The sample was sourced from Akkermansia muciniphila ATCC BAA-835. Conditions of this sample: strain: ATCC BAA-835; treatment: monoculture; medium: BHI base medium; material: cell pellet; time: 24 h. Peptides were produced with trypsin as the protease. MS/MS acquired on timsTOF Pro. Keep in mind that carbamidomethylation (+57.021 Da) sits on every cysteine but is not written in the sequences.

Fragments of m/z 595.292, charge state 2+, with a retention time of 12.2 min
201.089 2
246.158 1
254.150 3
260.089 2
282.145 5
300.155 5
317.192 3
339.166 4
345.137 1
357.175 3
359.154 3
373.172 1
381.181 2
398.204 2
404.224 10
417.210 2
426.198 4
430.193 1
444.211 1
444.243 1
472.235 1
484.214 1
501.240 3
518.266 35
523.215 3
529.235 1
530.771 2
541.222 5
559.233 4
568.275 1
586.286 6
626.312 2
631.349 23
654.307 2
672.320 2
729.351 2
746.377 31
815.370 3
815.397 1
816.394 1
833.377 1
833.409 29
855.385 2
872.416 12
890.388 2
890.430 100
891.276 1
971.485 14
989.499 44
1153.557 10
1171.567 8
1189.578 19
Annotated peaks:
201.089 → b2
246.158 → y2
260.089 → int(GSD)
282.145 → b3-18
300.155 → b3
317.192 → y3
339.166 → b4-18
357.175 → b4
359.154 → int(VGSD)
373.172 → int(GSDI)
404.224 → y4
417.210 → y8(2+)
426.198 → b5-18
430.193 → int(SDIN)
444.211 → b5
501.240 → y5-17
518.266 → y5
530.771 → y11(2+)
541.222 → b6-18
559.233 → b6
586.286 → precursor-18(2+)
631.349 → y6
654.307 → b7-18
672.320 → b7
729.351 → y7-17
746.377 → y7
815.397 → y8-18
833.409 → y8
855.385 → b9-18
872.416 → y9-18
890.430 → y9
971.485 → y10-18
989.499 → y10
1189.578 → precursor
Plausible peptides: {"EAVGSDINSAAR": 0.99}
Modified residues: none
Formula: C47H80N16O20
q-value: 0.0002
Source protein: Entericidin EcnAB (Amuc_0580, B2UPE0)
Protein positions: 30-41
Taxon: Akkermansia muciniphila
Measured neutral mass: 1188.569 Da
Specificity: one end was not made by the enzyme
Residues whose order the peaks leave open: A11-R12